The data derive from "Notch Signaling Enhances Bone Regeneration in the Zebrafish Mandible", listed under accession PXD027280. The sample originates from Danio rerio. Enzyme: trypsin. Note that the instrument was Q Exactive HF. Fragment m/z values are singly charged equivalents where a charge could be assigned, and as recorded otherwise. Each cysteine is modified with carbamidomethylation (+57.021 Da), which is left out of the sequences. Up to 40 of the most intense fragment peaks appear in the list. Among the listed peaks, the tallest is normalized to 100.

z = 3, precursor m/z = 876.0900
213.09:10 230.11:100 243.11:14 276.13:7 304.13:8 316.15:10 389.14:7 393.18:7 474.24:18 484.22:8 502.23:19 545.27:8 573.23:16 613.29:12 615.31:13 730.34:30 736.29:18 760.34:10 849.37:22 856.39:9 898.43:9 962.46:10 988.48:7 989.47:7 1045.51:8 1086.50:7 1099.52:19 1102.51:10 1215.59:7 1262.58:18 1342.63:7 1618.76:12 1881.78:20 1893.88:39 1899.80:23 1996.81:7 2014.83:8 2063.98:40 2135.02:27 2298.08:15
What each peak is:
mz,ion
243.11,y2 +SH
573.23,y5 +SQD
736.29,y6 +Y
849.37,y7 +L
962.46,y8 +I
1099.52,y9 +H
1262.58,y10 +Y
1618.76,y13 +DQL
1893.88,y15 +FQ
2063.98,y17 +GI
2135.02,y18 +A
2298.08,y19 +Y
474.24,b5-18
545.27,b6-18
276.13,internal FQ
393.18,internal GTYA
Candidates: {"AVGTYAGIFQDQLYHILYSQDSH": 0.99}
Mods: none
Precursor mass error: -0.7 ppm
Share of listed intensity explained: 45%
Bond coverage: 12 of 22
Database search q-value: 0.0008
Residues whose order the peaks leave open: A1-T4, G7-I8, F9-Q10, D11-L13, S19-D21, S22-H23